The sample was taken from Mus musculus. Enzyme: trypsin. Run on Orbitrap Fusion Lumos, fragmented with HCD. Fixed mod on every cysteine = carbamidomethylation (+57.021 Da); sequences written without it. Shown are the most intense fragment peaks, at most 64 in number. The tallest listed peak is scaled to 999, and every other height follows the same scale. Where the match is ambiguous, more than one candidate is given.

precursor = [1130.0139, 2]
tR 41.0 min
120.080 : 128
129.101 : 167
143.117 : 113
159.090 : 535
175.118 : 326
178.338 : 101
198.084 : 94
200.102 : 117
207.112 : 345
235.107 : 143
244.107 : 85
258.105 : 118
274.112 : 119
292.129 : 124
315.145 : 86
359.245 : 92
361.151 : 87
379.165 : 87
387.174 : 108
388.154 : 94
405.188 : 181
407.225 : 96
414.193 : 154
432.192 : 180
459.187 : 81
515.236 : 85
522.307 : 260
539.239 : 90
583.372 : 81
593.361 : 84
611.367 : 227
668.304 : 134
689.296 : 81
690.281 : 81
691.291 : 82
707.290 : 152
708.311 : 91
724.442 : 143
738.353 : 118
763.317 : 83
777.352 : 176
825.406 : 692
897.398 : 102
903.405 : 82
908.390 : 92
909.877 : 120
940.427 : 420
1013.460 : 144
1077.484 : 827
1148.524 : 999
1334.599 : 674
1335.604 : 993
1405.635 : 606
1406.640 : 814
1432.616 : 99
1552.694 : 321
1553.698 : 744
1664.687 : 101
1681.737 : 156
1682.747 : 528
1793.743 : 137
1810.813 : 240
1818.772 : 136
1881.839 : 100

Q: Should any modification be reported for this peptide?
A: Nope.

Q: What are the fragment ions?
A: 120.080 Imm-F, 159.090 Imm-W, 175.118 y1+, 200.102 int. AQ, 207.112 a2+, 235.107 b2+, 258.105 int. QE, 274.112 b3-H2O+, 292.129 b3+, 359.245 y3+, 361.151 b4-H2O+, 379.165 b4+, 405.188 int. FAW, 432.192 b5-H2O+, 522.307 y4+, 689.296 b7-H2O+, 690.281 b7-NH3+, 707.290 b7+, 825.406 y7+, 908.390 b9-NH3+, 940.427 y8+, 1077.484 y9+, 1148.524 y10+, 1334.599 y11+, 1335.604 y11+ M+1, 1405.635 y12+, 1406.640 y12+ M+1, 1552.694 y13+, 1681.737 y14+

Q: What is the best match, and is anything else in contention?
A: SFGSAQEFAWAHDSSEYAIR (secure, 99%)

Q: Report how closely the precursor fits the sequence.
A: Against the calculated m/z of 1130.0087, the error is +4.6 ppm.

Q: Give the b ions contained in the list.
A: b2, b3, b4 and b7.